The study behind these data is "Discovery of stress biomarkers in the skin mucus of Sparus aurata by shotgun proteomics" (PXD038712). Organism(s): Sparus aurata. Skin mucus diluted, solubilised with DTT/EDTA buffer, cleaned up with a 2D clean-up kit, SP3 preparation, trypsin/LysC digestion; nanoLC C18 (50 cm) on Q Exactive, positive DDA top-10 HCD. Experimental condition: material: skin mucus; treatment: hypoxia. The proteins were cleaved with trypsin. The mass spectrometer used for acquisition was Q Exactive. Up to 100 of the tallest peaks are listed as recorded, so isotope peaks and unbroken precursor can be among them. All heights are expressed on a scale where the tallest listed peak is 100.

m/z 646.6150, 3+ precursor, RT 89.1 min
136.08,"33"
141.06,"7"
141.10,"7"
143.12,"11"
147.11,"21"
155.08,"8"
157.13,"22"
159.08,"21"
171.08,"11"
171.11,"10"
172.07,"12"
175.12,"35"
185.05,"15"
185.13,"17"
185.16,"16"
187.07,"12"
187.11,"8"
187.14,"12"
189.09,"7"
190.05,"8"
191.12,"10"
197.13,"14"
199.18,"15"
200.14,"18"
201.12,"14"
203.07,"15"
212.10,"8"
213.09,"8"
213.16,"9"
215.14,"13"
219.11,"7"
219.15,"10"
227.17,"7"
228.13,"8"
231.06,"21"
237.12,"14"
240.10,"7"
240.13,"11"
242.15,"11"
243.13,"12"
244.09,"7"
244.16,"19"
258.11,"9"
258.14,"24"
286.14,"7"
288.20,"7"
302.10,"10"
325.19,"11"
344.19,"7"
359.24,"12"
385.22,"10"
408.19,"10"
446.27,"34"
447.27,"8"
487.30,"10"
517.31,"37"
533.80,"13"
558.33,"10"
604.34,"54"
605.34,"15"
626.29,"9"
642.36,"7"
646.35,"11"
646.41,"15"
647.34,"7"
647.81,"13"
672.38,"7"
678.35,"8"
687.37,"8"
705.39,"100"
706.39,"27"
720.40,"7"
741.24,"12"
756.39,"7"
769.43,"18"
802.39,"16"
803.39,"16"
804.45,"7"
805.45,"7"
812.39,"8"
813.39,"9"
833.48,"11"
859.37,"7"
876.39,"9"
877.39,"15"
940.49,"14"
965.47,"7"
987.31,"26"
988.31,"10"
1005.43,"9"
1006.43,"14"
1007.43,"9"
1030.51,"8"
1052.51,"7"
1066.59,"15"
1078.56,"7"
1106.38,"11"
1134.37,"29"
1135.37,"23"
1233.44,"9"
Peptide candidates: {"DDDSNGHMDFVTSASALR": "99%"}
Mods: none
Formula: C78H120N24O32S
Mass error: +0.5 ppm
Backbone bonds with an ion: 11 of 17
Species: Sparus aurata
Neutral mass: 1936.823 Da
Order not fixed by the main ion series: D3-H7, M8-D9
Peak assignments:
* 175.12 = y1+
* 288.20 = y2+
* 359.24 = y3+
* 446.27 = y4+
* 517.31 = y5+
* 604.34 = y6+
* 705.39 = y7+
* 804.45 = y8+
* 231.06 = b2+
* 741.24 = b7+
* 987.31 = b9+
* 1134.37 = b10+
* 1233.44 = b11+
* 687.37 = y7-H2O+
* 344.19 = y7-H2O++
* 203.07 = a2+
* 1106.38 = a10+
* 447.27 = y4+ 13C
* 605.34 = y6+ 13C
* 706.39 = y7+ 13C
* 988.31 = b9+ 13C
* 1135.37 = b10+ 13C